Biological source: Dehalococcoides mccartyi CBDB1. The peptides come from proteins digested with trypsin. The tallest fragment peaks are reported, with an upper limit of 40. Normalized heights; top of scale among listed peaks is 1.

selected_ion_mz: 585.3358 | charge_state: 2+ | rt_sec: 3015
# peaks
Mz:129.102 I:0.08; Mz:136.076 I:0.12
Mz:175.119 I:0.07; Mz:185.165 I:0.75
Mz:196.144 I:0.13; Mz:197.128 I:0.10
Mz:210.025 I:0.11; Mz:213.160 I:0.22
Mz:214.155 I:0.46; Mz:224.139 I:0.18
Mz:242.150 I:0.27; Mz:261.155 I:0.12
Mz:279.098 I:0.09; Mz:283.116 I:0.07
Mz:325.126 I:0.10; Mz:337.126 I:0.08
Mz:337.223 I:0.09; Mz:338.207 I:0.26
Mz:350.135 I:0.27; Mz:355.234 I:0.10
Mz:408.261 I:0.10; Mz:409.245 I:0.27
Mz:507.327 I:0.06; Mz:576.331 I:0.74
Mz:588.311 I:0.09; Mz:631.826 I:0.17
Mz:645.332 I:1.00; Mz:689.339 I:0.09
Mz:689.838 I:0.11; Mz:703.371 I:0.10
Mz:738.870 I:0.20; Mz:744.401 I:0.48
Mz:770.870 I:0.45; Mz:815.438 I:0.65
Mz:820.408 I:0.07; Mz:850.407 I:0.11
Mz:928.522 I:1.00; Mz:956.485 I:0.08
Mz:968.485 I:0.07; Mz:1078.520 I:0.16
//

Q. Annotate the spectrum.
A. 175.119 = y1 | 214.155 = a2 | 224.139 = b2-H2O | 242.150 = b2 | 337.223 = b3-H2O | 338.207 = b3-NH3 | 355.234 = b3 | 408.261 = b4-H2O | 409.245 = b4-NH3 | 507.327 = b5-H2O | 576.331 = precursor-H2O^2+ | 588.311 = y5 | 645.332 = y6 | 744.401 = y7 | 815.438 = y8 | 928.522 = y9

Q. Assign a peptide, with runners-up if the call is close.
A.
1. QIIAVGGNLER (0.99)

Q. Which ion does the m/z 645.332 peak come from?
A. m/z 645.332 is labelled y6, which refers to the last 6 residues (GGNLER), charge 1+.